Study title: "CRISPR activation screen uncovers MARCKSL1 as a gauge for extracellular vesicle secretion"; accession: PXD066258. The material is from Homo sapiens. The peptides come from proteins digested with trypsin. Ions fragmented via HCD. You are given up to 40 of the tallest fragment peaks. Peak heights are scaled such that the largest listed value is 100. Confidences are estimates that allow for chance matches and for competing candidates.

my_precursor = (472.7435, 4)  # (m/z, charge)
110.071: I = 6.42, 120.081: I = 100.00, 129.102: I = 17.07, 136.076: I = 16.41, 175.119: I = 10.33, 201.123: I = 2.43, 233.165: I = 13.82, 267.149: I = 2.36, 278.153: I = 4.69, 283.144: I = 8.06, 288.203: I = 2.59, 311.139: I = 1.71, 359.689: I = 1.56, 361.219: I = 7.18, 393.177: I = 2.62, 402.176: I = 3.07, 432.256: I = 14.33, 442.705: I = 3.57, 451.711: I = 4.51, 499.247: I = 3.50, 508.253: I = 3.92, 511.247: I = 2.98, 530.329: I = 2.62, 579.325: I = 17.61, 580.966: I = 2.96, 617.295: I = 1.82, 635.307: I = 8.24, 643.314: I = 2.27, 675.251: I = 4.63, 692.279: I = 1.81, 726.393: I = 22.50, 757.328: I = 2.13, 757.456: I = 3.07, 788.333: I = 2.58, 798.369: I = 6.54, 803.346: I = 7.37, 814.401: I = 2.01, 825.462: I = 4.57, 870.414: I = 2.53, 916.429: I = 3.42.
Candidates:
1. FLC[Carbamidomethyl]ERNDKVFFASVR (high, 99%)
Modifications: carbamidomethylation on C3
Calculated monoisotopic mass: 1886.9461 Da
Mass error: -0.7 ppm
Peak labels: 120.081 imm(F), 175.119 y1+, 233.165 a2+, 361.219 y3+, 402.176 b6-NH3++, 432.256 y4+, 579.325 y5+, 580.966 y14+++, 726.393 y6+, 803.346 b6-NH3+, 814.401 y13++, 825.462 y7+